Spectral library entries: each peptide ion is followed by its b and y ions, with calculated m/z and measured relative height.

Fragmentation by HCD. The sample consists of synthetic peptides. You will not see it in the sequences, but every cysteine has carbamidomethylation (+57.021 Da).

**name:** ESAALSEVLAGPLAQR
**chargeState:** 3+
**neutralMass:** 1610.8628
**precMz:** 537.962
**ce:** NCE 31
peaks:
mz=175.119; abundance=27; label=y(1)
mz=217.082; abundance=22; label=b(2)
mz=244.153; abundance=1; label=y(4)²⁺
mz=292.679; abundance=41; label=y(5)²⁺
mz=303.178; abundance=12; label=y(2)
mz=321.190; abundance=14; label=y(6)²⁺
mz=356.709; abundance=1; label=y(7)²⁺
mz=359.156; abundance=12; label=b(4)
mz=374.215; abundance=31; label=y(3)
mz=472.240; abundance=10; label=b(5)
mz=487.299; abundance=31; label=y(4)
mz=527.306; abundance=2; label=y(10)²⁺
mz=559.272; abundance=3; label=b(6)
mz=584.352; abundance=68; label=y(5)
mz=641.373; abundance=100; label=y(6)
mz=688.315; abundance=16; label=b(7)
mz=712.410; abundance=91; label=y(7)
mz=787.383; abundance=15; label=b(8)
mz=825.494; abundance=23; label=y(8)
mz=924.562; abundance=1; label=y(9)
mz=1028.526; abundance=3; label=b(11)
mz=1053.605; abundance=2; label=y(10)
mz=1140.637; abundance=2; label=y(11)
//

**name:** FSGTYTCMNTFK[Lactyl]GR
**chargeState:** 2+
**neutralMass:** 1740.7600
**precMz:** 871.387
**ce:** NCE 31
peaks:
mz=175.119; abundance=70; label=y(1)
mz=232.140; abundance=100; label=y(2)
mz=235.108; abundance=65; label=b(2)
mz=292.129; abundance=13; label=b(3)
mz=393.177; abundance=24; label=b(4)
mz=432.257; abundance=56; label=y(3)
mz=556.240; abundance=4; label=b(5)
mz=579.325; abundance=52; label=y(4)
mz=657.288; abundance=9; label=b(6)
mz=680.373; abundance=23; label=y(5)
mz=794.416; abundance=72; label=y(6)
mz=797.853; abundance=19; label=y(13)²⁺
mz=925.456; abundance=65; label=y(7)
mz=1507.667; abundance=6; label=y(12)
mz=1567.656; abundance=1; label=b(13)
//

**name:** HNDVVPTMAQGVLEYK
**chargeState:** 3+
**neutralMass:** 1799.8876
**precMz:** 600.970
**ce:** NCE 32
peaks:
mz=147.113; abundance=39; label=y(1)
mz=184.072; abundance=2; label=b(3)²⁺
mz=220.113; abundance=1; label=y(3)²⁺
mz=233.606; abundance=1; label=b(4)²⁺
mz=252.109; abundance=15; label=b(2)
mz=283.140; abundance=8; label=b(5)²⁺
mz=310.176; abundance=31; label=y(2)
mz=326.189; abundance=3; label=y(5)²⁺
mz=331.666; abundance=10; label=b(6)²⁺
mz=367.136; abundance=25; label=b(3)
mz=418.729; abundance=5; label=y(7)²⁺
mz=439.219; abundance=22; label=y(3)
mz=466.204; abundance=45; label=b(4)
mz=552.303; abundance=31; label=y(4)
mz=565.273; abundance=100; label=b(5)
mz=570.292; abundance=2; label=y(10)²⁺
mz=575.769; abundance=4; label=b(11)²⁺
mz=618.818; abundance=1; label=y(11)²⁺
mz=625.303; abundance=1; label=b(12)²⁺
mz=651.371; abundance=12; label=y(5)
mz=681.845; abundance=1; label=b(13)²⁺
mz=708.393; abundance=35; label=y(6)
mz=746.367; abundance=5; label=b(14)²⁺
mz=763.373; abundance=31; label=b(7)
mz=836.451; abundance=14; label=y(7)
mz=894.414; abundance=8; label=b(8)
mz=907.488; abundance=17; label=y(8)
mz=965.451; abundance=6; label=b(9)
mz=1038.529; abundance=12; label=y(9)
mz=1093.510; abundance=1; label=b(10)
mz=1139.577; abundance=5; label=y(10)
mz=1236.629; abundance=2; label=y(11)
//